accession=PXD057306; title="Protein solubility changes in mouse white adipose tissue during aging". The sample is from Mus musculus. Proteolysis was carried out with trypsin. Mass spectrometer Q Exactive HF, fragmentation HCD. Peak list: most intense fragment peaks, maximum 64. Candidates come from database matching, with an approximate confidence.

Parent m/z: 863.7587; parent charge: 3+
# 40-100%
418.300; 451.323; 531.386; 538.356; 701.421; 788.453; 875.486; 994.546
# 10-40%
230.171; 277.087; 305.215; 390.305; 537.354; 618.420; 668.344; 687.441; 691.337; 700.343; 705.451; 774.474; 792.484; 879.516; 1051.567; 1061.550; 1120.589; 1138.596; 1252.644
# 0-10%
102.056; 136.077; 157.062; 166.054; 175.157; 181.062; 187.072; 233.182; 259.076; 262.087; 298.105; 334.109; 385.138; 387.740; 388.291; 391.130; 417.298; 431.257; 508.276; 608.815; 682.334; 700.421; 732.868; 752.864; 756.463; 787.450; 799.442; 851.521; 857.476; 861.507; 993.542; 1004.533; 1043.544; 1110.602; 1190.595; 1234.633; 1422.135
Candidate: (tmtpro)-IISSSSDGSNM(ox)EGESSYSK(tmtpro), probability 0.99
Mods: a TMTpro tag on the N-terminus, oxidation on M11 and a TMTpro tag on K19 | Formula: C94[13C]14H175N23[15N]4O43S | Theoretical neutral mass: 2588.2409 Da | Precursor mass error: +5.2 ppm | Bonds covered: 18 of 18 | Taxon: Mus musculus | Neutral mass: 2588.254 Da
Ions assigned: 102.056 = imm E | 136.077 = imm Y | 187.072 = int EG | 259.076 = int M(ox)E-H2O | 262.087 = int NM(ox) | 277.087 = int M(ox)E | 305.215 = tag ion | 334.109 = int M(ox)EG | 390.305 = a1 | 391.130 = int NM(ox)E | 418.300 = b1 | 451.323 = y1 | 531.386 = b2 | 538.356 = y2 | 618.420 = b3 | 687.441 = b4-H2O | 701.421 = y3 | 705.451 = b4 | 774.474 = b5-H2O | 788.453 = y4 | 792.484 = b5 | 851.521 = a6 | 857.476 = y5-H2O | 861.507 = b6-H2O | 875.486 = y5 | 879.516 = b6 | 994.546 = b7 | 1004.533 = y6 | 1043.544 = y7-H2O | 1051.567 = b8 | 1061.550 = y7 | 1110.602 = a9 | 1120.589 = b9-H2O | 1138.596 = b9 | 1190.595 = y8 | 1234.633 = b10-H2O | 1252.644 = b10